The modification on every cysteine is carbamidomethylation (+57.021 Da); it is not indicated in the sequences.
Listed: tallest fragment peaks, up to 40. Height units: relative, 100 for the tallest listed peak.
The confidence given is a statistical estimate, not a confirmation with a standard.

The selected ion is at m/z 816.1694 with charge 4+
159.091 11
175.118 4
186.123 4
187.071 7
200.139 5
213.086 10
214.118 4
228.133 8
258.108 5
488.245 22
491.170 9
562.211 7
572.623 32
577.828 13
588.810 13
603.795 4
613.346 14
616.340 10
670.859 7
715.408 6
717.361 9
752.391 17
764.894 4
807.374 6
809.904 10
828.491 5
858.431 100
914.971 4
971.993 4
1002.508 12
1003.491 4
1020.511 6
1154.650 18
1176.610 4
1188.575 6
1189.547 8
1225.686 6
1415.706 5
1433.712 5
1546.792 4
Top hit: EGAPTAVSHGLWLNIPDYDAPTQLVKPSER
Confidence: secure, 99%
Could also be: -
Monoisotopic mass: 3260.6466 Da; Precursor mass error: +0.6 ppm; Matched intensity: 85%; Backbone bonds with an ion: 17 of 29; Precursor neutral mass: 3260.648 Da; Stretches of unproven order: E1-G2, P4-L11, P21-Q23, P27-E29
Fragment matches:
159.091 11 W immonium
175.118 4 y1+
186.123 4 unassigned
187.071 7 b2+
200.139 5 int LN-CO
213.086 10 int PD
214.118 4 unassigned
228.133 8 int LN
258.108 5 b3+
488.245 22 y4+
491.170 9 unassigned
562.211 7 int PDYDA
572.623 32 y15+++
577.828 13 y10++
588.810 13 unassigned
603.795 4 b12++
613.346 14 y11++
616.340 10 y5+
670.859 7 y12++
715.408 6 y6+
717.361 9 b14++
752.391 17 y13++
764.894 4 b15-H2O++
807.374 6 unassigned
809.904 10 y14++
828.491 5 y7+
858.431 100 y15++
914.971 4 y16++
971.993 4 y17++
1002.508 12 unassigned
1003.491 4 unassigned
1020.511 6 b11+
1154.650 18 y10+
1176.610 4 unassigned
1188.575 6 b12-H2O+
1189.547 8 unassigned
1225.686 6 y11+
1415.706 5 b14-H2O+
1433.712 5 b14+
1546.792 4 b15+

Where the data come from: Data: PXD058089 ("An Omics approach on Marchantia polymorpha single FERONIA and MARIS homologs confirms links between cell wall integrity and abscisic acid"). The sample was prepared from Marchantia polymorpha. Conditions of this sample: run type: fraction series; material: thallus with rhizoids; pooled conditions: Tak-1, Tak-2, Mpfer-1, Mpmri-1; extract: strong cation exchange fractionation; fraction: SCX fraction 8. Digestion was done with trypsin. For these measurements the instrument was Q Exactive Plus and fragmentation was done by HCD.